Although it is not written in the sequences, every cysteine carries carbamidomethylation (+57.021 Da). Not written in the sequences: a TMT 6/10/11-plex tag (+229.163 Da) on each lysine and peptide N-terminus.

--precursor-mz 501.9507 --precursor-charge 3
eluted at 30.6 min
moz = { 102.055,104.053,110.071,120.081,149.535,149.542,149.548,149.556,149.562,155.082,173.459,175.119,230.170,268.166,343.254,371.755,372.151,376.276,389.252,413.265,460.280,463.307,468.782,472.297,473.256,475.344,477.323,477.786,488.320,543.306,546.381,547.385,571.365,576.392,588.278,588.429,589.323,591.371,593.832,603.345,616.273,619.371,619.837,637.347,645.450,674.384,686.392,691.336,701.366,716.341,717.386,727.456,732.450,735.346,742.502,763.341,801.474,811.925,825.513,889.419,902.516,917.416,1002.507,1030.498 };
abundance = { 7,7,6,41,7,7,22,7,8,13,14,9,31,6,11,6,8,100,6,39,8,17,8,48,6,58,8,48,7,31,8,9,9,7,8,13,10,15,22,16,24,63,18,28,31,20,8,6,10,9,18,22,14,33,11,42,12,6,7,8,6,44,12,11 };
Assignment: VMEQLADVTLR
Reliability: probable
Modified residues: only the fixed ones
Chemical formula: C62[13C]4H115N16[15N]O20S
Theoretical neutral mass: 1502.8330 Da
Precursor mass error: -1.8 ppm
Matched intensity: 12%
Backbone bonds with an ion: 8 of 10
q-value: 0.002
Protein match: TBC1 domain family member 8 (TBC1D8, O95759)
Protein positions: 243-253
Species: Homo sapiens
Measured neutral mass: 1502.830 Da
Order not fixed by the main ion series: V1-M2, T9-L10
Peak labels:
* 175.119 = y1
* 389.252 = y3
* 488.320 = y4
* 603.345 = y5
* 674.384 = y6
* 460.280 = b2
* 589.323 = b3
* 717.386 = b4
* 102.055 = immonium E
* 104.053 = immonium M
* 230.170 = cleaved tag

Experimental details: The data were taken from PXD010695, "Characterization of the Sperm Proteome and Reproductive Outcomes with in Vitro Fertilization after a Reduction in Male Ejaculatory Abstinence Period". The sample comes from Homo sapiens. Recorded for this sample: material: sperm from semen; clinical group: normal. Protein digestion was performed with trypsin. Acquired on Orbitrap Fusion with HCD.